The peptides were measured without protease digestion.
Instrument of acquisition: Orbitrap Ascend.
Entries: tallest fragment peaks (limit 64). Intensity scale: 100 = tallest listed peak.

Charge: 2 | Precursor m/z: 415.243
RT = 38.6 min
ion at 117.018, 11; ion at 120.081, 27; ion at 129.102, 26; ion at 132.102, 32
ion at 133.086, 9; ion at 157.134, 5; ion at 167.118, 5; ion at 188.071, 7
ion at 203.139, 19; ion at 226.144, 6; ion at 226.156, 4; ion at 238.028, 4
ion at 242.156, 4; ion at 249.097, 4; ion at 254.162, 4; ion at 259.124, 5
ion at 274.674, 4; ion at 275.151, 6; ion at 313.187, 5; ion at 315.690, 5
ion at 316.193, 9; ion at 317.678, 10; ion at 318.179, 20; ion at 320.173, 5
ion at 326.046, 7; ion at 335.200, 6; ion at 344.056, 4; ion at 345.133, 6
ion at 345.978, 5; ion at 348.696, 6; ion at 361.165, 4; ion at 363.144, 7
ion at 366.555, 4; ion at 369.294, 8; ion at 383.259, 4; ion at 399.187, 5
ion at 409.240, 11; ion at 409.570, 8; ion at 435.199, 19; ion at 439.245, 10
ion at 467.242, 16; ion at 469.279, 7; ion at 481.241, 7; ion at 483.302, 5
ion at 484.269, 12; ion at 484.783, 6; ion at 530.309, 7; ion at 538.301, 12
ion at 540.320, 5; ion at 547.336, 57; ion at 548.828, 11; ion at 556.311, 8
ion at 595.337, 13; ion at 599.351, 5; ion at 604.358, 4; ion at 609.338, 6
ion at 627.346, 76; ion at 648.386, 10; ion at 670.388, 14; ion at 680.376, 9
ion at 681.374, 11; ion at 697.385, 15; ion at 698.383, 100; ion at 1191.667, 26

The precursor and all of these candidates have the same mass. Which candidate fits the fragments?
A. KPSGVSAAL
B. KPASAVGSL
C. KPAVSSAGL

It's A: KPSGVSAAL. Matched b and y ions: 8 for A, 3 for B and 4 for C.

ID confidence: 0.99
Marked peaks: 132.10 [y1], 203.14 [y2], 226.16 [b2], 313.19 [b3], 469.28 [b5], 556.31 [b6], 627.35 [b7], 698.38 [b8], 538.30 [b6-H2O], 609.34 [b7-H2O], 680.38 [b8-H2O], 599.35 [a7], 670.39 [a8]
Looks chimeric with: RYFKTPRKF/3 at m/z 414.91, with 320.17 [b2], 467.24 [b3], 547.34 [y4], 595.34 [b4], 648.39 [y5]